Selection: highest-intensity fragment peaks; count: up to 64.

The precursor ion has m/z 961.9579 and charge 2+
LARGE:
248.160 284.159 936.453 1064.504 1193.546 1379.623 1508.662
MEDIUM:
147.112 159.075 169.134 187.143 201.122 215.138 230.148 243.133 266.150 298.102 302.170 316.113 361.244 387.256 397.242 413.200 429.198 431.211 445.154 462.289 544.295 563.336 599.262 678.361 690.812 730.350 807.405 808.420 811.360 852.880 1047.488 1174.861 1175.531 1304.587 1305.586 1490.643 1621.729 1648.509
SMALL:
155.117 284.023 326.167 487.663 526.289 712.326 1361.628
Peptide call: ISTLEE(+57.02)EQEEDTTITK
Assignment confidence: 90%
Molecular formula: C79H131N19O36 | Share of listed intensity explained: 84% | Backbone bonds with an ion: 14 of 15 | Taxon: Caenorhabditis elegans | Order not fixed by the main ion series: I1-S2
Annotated peaks:
* 147.112 = y1 +K
* 248.160 = y2 +T
* 361.244 = y3 +I
* 462.289 = y4 +T
* 563.336 = y5 +T
* 678.361 = y6 +D
* 807.405 = y7 +E
* 936.453 = y8 +E
* 1064.504 = y9 +Q
* 1193.546 = y10 +E
* 1379.623 = y11 +E(+57.02)
* 1508.662 = y12 +E
* 1621.729 = y13 +L
* 811.360 = y13²⁺
* 201.122 = b2 +IS
* 302.170 = b3 +T
* 544.295 = b5 +LE
* 730.350 = b6 +E(+57.02)
* 230.148 = y2-H2O
* 1047.488 = y9-NH3
* 1175.531 = y10-H2O
* 1490.643 = y12-H2O
* 852.880 = y14-H2O²⁺
* 284.159 = b3-H2O
* 397.242 = b4-H2O
* 526.289 = b5-H2O
* 187.143 = TL-CO internal
* 215.138 = TL internal
* 243.133 = LE internal
* 298.102 = EE(+57.02)-H2O internal
* 316.113 = EE(+57.02) internal
* 429.198 = LEE(+57.02) internal
* 431.211 = STLE internal
* 445.154 = EE(+57.02)E internal

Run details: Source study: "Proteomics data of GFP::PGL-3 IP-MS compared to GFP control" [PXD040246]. The sample was prepared from Caenorhabditis elegans. Sample conditions: material: embryos; treatment: heat stress (26 °C); extract: GFP-Trap immunoprecipitation. Proteolysis was carried out with trypsin. The mass spectrometer used was Orbitrap Exploris 480, with HCD as the fragmentation method.